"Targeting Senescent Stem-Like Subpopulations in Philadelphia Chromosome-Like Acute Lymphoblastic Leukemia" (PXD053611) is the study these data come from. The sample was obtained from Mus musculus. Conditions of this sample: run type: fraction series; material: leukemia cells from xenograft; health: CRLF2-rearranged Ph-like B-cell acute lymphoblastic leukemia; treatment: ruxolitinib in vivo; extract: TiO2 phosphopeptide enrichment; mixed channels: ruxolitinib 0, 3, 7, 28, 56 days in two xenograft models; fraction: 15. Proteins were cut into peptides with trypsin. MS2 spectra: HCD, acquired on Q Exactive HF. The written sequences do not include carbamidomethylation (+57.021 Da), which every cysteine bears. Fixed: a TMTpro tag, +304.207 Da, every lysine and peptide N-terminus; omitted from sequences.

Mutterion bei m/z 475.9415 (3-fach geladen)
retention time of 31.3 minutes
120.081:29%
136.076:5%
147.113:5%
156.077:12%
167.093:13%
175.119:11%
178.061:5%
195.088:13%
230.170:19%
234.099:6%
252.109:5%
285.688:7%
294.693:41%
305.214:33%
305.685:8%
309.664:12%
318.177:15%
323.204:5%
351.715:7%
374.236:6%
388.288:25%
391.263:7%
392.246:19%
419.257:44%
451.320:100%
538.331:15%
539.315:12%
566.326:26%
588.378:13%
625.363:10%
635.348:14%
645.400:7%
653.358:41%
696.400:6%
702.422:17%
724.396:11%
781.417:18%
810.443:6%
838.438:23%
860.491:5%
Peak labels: y1 = 451.320 | y2 = 588.378 | y2++ = 294.693 | y3 = 645.400 | y3++ = 323.204 | y4 = 702.422 | y4++ = 351.715 | b1 = 392.246 | b2 = 539.315 | b3 = 653.358 | b4 = 724.396 | b5 = 781.417 | b6 = 838.438 | b3-H2O = 635.348 | a3 = 625.363 | a4 = 696.400 | a6 = 810.443 | internal GH-CO = 167.093 | internal GH = 195.088 | internal GGH = 252.109 | F immonium = 120.081 | intact tag = 305.214
Possible sequences:
- SFNAGGHK (near certain, 99%)
Modifications: only the fixed ones | Chemical formula: C51[13C]14H102N14[15N]4O17 | Calculated mass: 1424.8021 Da | Error: +0.4 ppm | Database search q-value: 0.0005 | Taxon: Mus musculus | Observed mass: 1424.803 Da | Order not shown by the fragments: none